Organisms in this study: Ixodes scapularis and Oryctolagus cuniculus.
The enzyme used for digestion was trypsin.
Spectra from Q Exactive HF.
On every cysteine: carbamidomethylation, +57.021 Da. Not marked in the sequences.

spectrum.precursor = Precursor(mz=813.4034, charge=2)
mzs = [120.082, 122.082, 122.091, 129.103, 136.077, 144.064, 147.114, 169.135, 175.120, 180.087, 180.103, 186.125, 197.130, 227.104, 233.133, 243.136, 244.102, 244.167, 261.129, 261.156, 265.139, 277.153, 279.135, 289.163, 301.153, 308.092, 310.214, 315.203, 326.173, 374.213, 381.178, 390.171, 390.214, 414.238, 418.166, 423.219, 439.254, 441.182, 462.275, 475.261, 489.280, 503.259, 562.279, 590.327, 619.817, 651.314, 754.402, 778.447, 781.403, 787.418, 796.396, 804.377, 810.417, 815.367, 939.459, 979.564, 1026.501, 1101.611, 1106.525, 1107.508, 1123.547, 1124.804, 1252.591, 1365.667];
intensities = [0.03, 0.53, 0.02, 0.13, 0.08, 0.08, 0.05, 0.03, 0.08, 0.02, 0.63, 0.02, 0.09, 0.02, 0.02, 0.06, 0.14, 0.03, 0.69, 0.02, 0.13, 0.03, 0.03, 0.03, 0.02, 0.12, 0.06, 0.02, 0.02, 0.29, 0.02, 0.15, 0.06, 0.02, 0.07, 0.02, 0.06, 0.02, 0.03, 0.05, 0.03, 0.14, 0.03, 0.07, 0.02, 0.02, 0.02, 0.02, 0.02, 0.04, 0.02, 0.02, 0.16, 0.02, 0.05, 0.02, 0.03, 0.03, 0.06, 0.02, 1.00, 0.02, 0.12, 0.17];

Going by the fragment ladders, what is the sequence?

The neutral mass calculated from the precursor m/z 813.4034 and charge 2+ is 1624.792 Da.

The y series goes from the C-terminus, and its starting value is water plus a proton (19.018):
y1 175.120: +156.102 = R
y2 289.163: +114.043 = N
y3 390.214: +101.051 = T
y4 489.280: +99.066 = V
y5 590.327: +101.047 = T
y7 810.417: +220.090 = a gap (could be G + Y, in either order)
y8 939.459: +129.042 = E
y9 1026.501: +87.042 = S
y10 1123.547: +97.046 = P
y11 1252.591: +129.044 = E
y12 1365.667: +113.076 = L/I
From the last y ion to the whole peptide (MH+): 260.13 = a gap (could be F + L/I, or L/I + M(+15.99), or P + Y, in either order)

b ions: N-terminus first, starting mass one proton (1.007):
b2 261.129: +260.122 = a gap (could be L/I + M(+15.99), or P + Y, in either order)
b3 374.213: +113.084 = L/I
b4 503.259: +129.046 = E

What the steps support is [260.122 Da]LEPSE[220.090 Da]TVTNR; they leave the rest open. Leu and Ile weigh the same, so both are written L.

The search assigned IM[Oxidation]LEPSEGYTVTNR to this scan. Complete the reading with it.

260.122 Da is IM[Oxidation], whose residues add up to 260.119.
220.090 Da is GY, whose residues add up to 220.085.
The whole peptide comes to 1624.777 Da, against 1624.792 measured.

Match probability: 99%
Assigned peaks: 136.08 = imm Y, 175.12 = y1, 197.13 = b2-CH4SO, 227.10 = internal EP, 233.13 = a2, 243.14 = internal LE, 261.13 = b2, 289.16 = y2, 310.21 = b3-CH4SO, 374.21 = b3, 390.17 = internal M[Oxidation]LE, 390.21 = y3, 475.26 = a4, 489.28 = y4, 503.26 = b4, 562.28 = y10^2, 590.33 = y5, 781.40 = p-CH4SO^2, 810.42 = y7, 939.46 = y8, 1026.50 = y9, 1106.53 = y10-NH3, 1123.55 = y10, 1252.59 = y11, 1365.67 = y12